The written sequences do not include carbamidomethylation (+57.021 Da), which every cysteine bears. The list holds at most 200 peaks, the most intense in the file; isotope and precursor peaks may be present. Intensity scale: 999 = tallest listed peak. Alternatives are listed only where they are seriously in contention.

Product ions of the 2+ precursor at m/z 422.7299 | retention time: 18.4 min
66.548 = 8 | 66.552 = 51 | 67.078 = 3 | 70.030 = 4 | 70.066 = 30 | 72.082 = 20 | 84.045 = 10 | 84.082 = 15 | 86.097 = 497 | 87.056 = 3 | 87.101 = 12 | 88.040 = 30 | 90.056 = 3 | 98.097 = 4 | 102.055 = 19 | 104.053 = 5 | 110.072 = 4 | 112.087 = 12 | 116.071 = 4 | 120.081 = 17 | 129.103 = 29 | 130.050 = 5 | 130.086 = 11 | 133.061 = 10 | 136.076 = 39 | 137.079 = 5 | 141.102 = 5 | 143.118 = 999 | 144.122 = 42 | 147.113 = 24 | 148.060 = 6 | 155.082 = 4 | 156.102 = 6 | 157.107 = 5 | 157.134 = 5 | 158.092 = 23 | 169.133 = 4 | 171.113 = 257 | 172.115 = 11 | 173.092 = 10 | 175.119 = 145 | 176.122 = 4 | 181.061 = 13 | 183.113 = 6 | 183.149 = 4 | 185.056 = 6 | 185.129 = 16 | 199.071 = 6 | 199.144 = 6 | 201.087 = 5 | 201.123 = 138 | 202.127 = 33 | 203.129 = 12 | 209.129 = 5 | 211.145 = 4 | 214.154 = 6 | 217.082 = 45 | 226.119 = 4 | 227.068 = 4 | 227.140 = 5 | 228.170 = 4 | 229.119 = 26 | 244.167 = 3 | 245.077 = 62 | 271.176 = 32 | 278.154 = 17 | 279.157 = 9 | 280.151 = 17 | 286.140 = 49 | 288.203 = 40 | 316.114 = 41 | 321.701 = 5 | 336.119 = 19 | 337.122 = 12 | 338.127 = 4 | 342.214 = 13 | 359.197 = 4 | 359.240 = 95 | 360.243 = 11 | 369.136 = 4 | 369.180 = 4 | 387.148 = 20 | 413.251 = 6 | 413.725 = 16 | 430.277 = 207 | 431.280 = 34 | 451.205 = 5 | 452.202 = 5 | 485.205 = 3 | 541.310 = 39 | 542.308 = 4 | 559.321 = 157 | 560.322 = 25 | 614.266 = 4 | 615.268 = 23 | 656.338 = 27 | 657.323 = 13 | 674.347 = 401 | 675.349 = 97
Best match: GLDEAALR
Chance of being right: 99%
Next best: none close
Molecular formula: C35H61N11O13
Precursor error: +0.3 ppm
Matched intensity: 88%
Protein: Oligopeptide transporter, OPT family (MXAN_3356, Q1D720)
Location: 527-534
Protein's organism: Myxococcus xanthus
Observed mass: 843.445 Da
Residues whose order the peaks leave open: G1-L2
Fragment matches:
143.118,a2+
86.097,immonium L/I
674.347,y6+
171.113,b2+
430.277,y4+
559.321,y5+
175.119,y1+
201.123,int. LD-CO
675.349,y6+ isotope
359.240,y3+
245.077,int. DE
286.140,b3+
217.082,int. DE-CO
144.122,a2+ isotope
316.114,int. DEA
288.203,y2+
541.310,y5-H2O+
431.280,y4+ isotope
202.127,int. LD-CO isotope
271.176,y2-NH3+
88.040,immonium D
656.338,y6-H2O+
229.119,int. LD
560.322,y5+ isotope
158.092,y1-NH3+
387.148,int. DEAA
102.055,immonium E
413.725,p-H2O++
185.129,int. AL
342.214,y3-NH3+
657.323,y6-NH3+
87.101,immonium L/I isotope
112.087,immonium R-NH3
203.129,int. LD-CO 2nd isotope
360.243,y3+ isotope
172.115,b2+ isotope
173.092,int. EA-CO
84.045,immonium E-H2O
413.251,y4-NH3+
157.134,int. AL-CO
157.107,y1-H2O+
201.087,int. EA
176.122,y1+ isotope
227.068,int. DE-H2O

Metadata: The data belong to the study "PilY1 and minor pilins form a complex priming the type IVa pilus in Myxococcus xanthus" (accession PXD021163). Organism of origin: Myxococcus xanthus DK 1622. The enzyme used for digestion was trypsin. Acquisition was done on Q Exactive.